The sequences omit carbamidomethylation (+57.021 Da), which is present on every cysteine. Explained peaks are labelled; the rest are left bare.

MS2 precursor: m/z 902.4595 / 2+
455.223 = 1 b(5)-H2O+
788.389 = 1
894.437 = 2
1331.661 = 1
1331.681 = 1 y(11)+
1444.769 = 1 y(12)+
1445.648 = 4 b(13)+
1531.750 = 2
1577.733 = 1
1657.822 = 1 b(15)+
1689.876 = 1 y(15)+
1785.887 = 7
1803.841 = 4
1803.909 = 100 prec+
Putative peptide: NGSTISEENLERDIVK [good, 90%]
Modifications: none
Theoretical neutral mass: 1802.9010 Da
Error: +1.9 ppm
Bond coverage: 5 of 15
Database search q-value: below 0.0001
Taxon: Chryseobacterium nematophagum
Stretches of unproven order: G2-T4, S6-D13, I14-V15

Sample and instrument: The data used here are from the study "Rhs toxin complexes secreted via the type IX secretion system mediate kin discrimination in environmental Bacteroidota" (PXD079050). Sample origin: Chryseobacterium nematophagum. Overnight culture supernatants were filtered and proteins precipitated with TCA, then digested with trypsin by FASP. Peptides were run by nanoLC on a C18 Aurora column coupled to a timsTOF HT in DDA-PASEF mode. Recorded for this sample: material: culture supernatant (secreted proteins); time: overnight culture; extract: TCA precipitation. Proteins were subjected to digestion with trypsin. Data were collected on timsTOF HT.